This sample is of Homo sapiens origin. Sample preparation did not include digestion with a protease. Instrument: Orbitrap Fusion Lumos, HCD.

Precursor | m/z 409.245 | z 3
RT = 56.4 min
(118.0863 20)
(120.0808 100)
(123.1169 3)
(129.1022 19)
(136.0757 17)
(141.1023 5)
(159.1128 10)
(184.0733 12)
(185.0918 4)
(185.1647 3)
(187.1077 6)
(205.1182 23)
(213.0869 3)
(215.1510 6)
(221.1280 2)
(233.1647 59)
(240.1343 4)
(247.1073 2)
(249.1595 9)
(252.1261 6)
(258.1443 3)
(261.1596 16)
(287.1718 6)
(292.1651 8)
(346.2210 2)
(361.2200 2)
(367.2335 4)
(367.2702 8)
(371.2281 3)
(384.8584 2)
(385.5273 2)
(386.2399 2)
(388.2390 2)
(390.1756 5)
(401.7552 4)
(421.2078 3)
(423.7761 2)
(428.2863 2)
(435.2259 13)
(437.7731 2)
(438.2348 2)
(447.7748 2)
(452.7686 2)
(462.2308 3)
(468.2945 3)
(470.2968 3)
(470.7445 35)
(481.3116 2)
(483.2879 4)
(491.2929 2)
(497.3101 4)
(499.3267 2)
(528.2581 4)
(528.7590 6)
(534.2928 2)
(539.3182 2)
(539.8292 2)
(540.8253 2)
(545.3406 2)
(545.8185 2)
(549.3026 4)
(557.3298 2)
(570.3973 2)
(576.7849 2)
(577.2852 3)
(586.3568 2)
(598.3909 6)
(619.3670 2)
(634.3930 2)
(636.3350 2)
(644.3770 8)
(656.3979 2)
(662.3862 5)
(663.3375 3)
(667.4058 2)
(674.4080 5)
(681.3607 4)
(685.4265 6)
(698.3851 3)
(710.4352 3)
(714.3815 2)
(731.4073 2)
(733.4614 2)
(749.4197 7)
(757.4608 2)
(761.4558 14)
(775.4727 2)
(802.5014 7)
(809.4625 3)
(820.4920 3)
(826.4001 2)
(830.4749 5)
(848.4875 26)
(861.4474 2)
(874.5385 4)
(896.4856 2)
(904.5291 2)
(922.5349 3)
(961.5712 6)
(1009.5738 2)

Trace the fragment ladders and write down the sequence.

Precursor neutral mass is 1224.713 Da (m/z 409.245, charge state 3+).

Take water plus a proton (19.018) as the start and read the y series from the C-terminus:
y1 118.0863: +99.0685 = V
y2 205.1182: +87.0319 = S
y(n) 674.4080: +469.2898 = residues not identified by this step
y(n) 802.5014: +128.0934 = K
Last y -> MH+ (whole peptide): 423.22 = residues not identified by this step

b series | from N-terminus | start H+ (1.007):
b2 261.1596: +260.1523 = possibly F + L/I
b(n) 681.3607: +420.2011 = residues not identified by this step
b(n) 809.4625: +128.1018 = K
b(n) 922.5349: +113.0724 = L/I
Subtract the last b ion from the whole peptide (MH+, less water): 285.17 = residues not identified by this step

From b 261.1596, y 802.5014 and the neutral mass: 163.07 = Y
From b 681.3607, y 674.4080 and the neutral mass: 129.04 = E
From b 922.5349, y 205.1182 and the neutral mass: 99.07 = V

Reading, N- to C-terminus: <260.1523>YKEKLVSV (unresolved stretches are given as masses). Leu and Ile weigh the same, so both are written L.

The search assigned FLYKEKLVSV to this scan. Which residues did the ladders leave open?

- FL: calculated 260.152, observed 260.1523
The whole peptide comes to 1224.712 Da, against 1224.713 measured.

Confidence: high, 99%
Peak labels:
- 118.09: y1
- 205.12: y2
- 674.41: y6
- 802.50: y7
- 401.76: y7++
- 483.29: y8++
- 539.83: y9++
- 261.16: b2
- 681.36: b5
- 809.46: b6
- 922.53: b7
- 187.11: y2-H2O
- 656.40: y6-H2O
- 904.53: b7-H2O
- 452.77: b7-H2O++
- 545.82: b9-H2O++
- 233.16: a2
- 240.13: internal KE-H2O
- 258.14: internal KE
- 292.17: internal YK
- 371.23: internal EKL
- 386.24: internal KEK
- 421.21: internal YKE
- 428.29: internal KLVS
- 470.30: internal EKLV
- 499.33: internal KEKL
- 534.29: internal LYKE
- 549.30: internal YKEK
- 120.08: F immonium
- 136.08: Y immonium